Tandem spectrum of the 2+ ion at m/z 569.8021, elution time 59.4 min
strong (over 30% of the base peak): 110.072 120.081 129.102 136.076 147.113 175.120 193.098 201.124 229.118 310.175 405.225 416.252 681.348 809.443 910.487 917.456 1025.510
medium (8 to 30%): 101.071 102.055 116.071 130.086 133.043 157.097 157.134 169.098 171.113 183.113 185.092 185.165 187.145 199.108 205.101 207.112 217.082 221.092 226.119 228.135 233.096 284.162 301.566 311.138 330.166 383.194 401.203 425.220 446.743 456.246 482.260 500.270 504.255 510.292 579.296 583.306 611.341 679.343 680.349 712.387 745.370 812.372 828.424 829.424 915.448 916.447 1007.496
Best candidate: no peptide assigned
Neutral mass: 1137.590 Da

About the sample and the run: The sample analysed here came from Dreissena rostriformis bugensis. Recorded for this sample: material: digestive gland. enzyme=trypsin. The peptides were measured on Q Exactive HF-X.